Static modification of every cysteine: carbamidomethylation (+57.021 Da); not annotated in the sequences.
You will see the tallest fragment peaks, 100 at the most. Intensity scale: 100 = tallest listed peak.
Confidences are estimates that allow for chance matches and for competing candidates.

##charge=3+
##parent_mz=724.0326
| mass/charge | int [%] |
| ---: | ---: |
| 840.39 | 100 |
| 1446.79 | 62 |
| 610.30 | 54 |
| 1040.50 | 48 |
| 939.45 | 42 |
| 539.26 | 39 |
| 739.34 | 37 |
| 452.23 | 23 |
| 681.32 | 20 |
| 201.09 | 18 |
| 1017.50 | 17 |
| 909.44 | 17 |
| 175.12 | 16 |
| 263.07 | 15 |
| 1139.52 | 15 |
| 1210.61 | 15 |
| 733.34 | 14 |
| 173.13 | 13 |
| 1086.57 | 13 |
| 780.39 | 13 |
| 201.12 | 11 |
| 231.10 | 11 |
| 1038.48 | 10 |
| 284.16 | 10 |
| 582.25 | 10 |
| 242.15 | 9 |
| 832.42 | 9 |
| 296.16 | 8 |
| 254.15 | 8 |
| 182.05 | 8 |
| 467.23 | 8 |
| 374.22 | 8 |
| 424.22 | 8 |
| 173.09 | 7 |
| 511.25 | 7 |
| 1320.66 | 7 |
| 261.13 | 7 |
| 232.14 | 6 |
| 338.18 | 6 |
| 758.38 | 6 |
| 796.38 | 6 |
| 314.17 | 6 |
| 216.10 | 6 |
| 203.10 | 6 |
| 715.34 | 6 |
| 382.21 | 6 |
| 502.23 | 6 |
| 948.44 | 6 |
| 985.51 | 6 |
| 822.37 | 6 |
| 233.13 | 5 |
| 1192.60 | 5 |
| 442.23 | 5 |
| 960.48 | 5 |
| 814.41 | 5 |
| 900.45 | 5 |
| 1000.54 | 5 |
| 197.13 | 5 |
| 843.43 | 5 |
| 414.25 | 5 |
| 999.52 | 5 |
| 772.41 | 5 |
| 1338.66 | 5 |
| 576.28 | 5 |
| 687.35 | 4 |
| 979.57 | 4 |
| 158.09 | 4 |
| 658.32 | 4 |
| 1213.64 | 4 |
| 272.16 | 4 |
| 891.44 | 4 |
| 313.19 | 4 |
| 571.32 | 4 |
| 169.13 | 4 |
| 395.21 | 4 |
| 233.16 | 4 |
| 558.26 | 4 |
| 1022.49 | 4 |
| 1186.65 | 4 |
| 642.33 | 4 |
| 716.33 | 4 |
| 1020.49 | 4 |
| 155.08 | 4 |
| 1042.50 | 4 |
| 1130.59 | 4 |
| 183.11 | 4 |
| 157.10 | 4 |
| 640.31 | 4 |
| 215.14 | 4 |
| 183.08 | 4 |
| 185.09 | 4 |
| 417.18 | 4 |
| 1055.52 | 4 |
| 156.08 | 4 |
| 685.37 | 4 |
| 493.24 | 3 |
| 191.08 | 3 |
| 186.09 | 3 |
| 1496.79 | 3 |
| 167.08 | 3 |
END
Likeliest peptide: EALQSFGVQGLTVTEASGYGR, probability 99%
Calculated mass: 2169.0702 Da
Error: +2.7 ppm
Share of listed intensity explained: 64%
Bond coverage: 17 of 20
From protein: Nitrogen regulatory protein P-II (glnB, A0ABY3Z2K7)
Location: 18-38
Marked peaks: 840.39 [y8] | 610.30 [y6] | 1040.50 [y10] | 939.45 [y9] | 539.26 [y5] | 739.34 [y7] | 452.23 [y4] | 201.09 [b2] | 1017.50 [b10] | 175.12 [y1] | 1210.61 [y12] | 733.34 [b7] | 173.13 [int(TV-CO)] | 201.12 [int(TV)] | 231.10 [int(TE)] | 242.15 [int(LQ)] | 832.42 [b8] | 296.16 [b3-H2O] | 254.15 [int(GLT-H2O)] | 424.22 [b4-H2O] | 173.09 [a2] | 511.25 [b5-H2O] | 1320.66 [y13-H2O] | 261.13 [y5-H2O(2+)] | 232.14 [y2] | 314.17 [b3] | 216.10 [int(QS)] | 203.10 [int(TE-CO)] | 715.34 [b7-H2O] | 985.51 [y19(2+)] | 822.37 [y8-H2O] | 1192.60 [y12-H2O] | 442.23 [b4] | 960.48 [b9] | 814.41 [b8-H2O] | 197.13 [int(LT-H2O)] | 1338.66 [y13] | 158.09 [y1-NH3] | 658.32 [b6-H2O] | 1213.64 [b12-H2O] | 272.16 [int(GLT)] | 313.19 [int(ALQ)] | 395.21 [y3] | 1022.49 [y10-H2O] | 716.33 [b7-NH3] | 1130.59 [b11] | 183.11 [int(TV-H2O)] | 157.10 [int(GV)] | 215.14 [int(LT)] | 183.08 [b2-H2O] | 186.09 [int(QG)]

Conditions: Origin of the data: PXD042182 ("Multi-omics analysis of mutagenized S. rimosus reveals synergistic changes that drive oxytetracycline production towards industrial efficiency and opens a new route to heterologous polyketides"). The sample was taken from Streptomyces rimosus subsp. rimosus. Sample conditions: material: cells. The peptides come from proteins digested with trypsin. Spectrometer: Q Exactive HF. Fragment peaks have been charge-reduced to 1+ wherever their charge could be determined.